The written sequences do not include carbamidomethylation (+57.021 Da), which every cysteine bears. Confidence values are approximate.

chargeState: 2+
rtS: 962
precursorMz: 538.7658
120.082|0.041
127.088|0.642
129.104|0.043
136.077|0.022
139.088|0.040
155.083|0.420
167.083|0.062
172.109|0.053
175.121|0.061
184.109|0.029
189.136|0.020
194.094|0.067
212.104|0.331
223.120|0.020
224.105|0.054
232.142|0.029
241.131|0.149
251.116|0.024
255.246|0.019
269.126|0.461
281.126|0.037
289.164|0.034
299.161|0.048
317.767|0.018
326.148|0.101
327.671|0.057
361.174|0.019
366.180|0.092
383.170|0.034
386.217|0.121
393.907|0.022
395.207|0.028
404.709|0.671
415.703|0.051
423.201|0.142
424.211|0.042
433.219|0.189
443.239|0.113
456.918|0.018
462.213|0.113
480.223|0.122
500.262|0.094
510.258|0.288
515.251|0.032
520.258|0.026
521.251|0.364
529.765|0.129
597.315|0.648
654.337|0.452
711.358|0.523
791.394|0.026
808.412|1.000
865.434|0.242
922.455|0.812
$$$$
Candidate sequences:
  GPGGPGGPGGPGGR	0.99
PTMs: none
Chemical formula: C44H69N17O15
Theoretical neutral mass: 1075.5159 Da
Precursor error: +1.1 ppm
Explained intensity: 87%
Bond coverage: 13 of 13
Source protein: Cleavage and polyadenylation specificity factor subunit 6 (LOC113500207, A0A7E5W943)
Position in protein: 316-329
Measured neutral mass: 1075.517 Da
Order not fixed by the main ion series: none
What each peak is: {"127.088": "a2", "155.083": "b2", "175.121": "y1", "184.109": "a3", "194.094": "b3-H2O", "212.104": "b3", "232.142": "y2", "241.131": "a4", "251.116": "b4-H2O", "269.126": "b4", "289.164": "y3", "299.161": "y7++", "327.671": "y8++", "366.180": "b5", "386.217": "y4", "395.207": "a6", "404.709": "y10++", "423.201": "b6", "433.219": "y11++", "443.239": "y5", "462.213": "b7-H2O", "480.223": "b7", "500.262": "y6", "510.258": "y13++", "529.765": "prec-H2O++", "597.315": "y7", "654.337": "y8", "711.358": "y9", "808.412": "y10", "865.434": "y11", "922.455": "y12"}

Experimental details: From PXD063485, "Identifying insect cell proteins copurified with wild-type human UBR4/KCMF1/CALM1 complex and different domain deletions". The sample was taken from Trichoplusia ni. Sample details: strain: High Five cells; material: purified recombinant human UBR4/KCMF1/CALM1 complex with copurified insect proteins; extract: HisTrap affinity and size-exclusion purification. Digestion: trypsin. Peptides were fragmented with HCD and the spectra were recorded on Orbitrap Exploris 480.